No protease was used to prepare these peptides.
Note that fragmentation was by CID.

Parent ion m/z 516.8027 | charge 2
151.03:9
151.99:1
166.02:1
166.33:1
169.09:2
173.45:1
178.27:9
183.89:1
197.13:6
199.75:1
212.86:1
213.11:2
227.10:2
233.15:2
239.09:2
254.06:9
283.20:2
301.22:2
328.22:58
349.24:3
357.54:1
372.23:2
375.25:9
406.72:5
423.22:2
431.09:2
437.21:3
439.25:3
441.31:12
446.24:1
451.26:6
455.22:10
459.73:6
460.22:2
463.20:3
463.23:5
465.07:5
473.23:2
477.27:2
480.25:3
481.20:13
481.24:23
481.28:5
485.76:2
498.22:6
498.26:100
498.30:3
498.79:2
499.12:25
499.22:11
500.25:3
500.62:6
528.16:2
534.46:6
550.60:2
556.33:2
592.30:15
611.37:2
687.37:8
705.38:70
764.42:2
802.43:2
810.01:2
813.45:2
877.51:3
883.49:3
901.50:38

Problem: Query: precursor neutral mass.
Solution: 1031.591 Da, where the mass equals 2 times (m/z − 1.00728).

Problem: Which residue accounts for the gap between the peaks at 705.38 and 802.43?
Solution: Observed difference: 97.05. Matching residue: proline (P). Residue mass: 97.05.

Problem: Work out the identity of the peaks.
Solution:
y3 +PVL	328.22
y4 +I	441.31
y5 +D	556.33
b4	477.27
b5 +D	592.30
b6 +I	705.38
b7 +P	802.43
b8 +V	901.50
b6-H2O	687.37
b8-H2O	883.49
internal-LDIP	439.25

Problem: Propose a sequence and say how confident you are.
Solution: VYTLDIPVL (99%)

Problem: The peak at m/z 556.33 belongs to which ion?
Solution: m/z 556.33 represents y5, namely the last 5 residues (DIPVL), charge 1+.

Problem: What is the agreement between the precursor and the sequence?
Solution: A theoretical m/z of 516.8024 puts the error at +0.5 ppm.